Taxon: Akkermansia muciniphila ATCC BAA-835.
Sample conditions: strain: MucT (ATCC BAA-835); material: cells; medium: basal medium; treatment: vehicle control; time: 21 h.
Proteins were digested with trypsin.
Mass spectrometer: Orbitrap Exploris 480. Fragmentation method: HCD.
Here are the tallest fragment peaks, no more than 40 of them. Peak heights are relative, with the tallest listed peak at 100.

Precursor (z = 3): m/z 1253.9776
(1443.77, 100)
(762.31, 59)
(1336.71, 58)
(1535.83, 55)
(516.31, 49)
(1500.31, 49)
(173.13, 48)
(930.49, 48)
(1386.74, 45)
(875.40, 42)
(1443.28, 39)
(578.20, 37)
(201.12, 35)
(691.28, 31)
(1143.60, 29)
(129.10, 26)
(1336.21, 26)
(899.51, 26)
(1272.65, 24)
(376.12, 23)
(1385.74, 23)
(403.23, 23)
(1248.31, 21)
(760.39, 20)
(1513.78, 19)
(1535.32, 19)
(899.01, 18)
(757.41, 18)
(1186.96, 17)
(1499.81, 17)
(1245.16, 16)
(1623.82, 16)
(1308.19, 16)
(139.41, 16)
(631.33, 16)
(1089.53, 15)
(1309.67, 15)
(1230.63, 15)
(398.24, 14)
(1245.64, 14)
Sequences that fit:
- AMMEDIAILTGGKC[+71.0371]ITEDLGIKLENVGIEDLGQAK	very low
Ion assignments: 403.23 -> y4 | 516.31 -> y5 | 631.33 -> y6 | 760.39 -> y7 | 930.49 -> y9 | 1143.60 -> y11 | 1272.65 -> y12 | 1385.74 -> y13 | 757.41 -> y14++ | 899.01 -> y17++ | 1336.21 -> y25++ | 1386.74 -> y26++ | 1443.28 -> y27++ | 1499.81 -> y28++ | 1535.32 -> y29++ | 578.20 -> b5 | 691.28 -> b6 | 762.31 -> b7 | 875.40 -> b8 | 1089.53 -> b10 | 129.10 -> y1-H2O | 201.12 -> y2-NH3 | 1248.31 -> precursor-NH3+++ | 376.12 -> internal MED | 899.51 -> y17++ isotope | 1336.71 -> y25++ isotope | 1443.77 -> y27++ isotope | 1500.31 -> y28++ isotope | 1535.83 -> y29++ isotope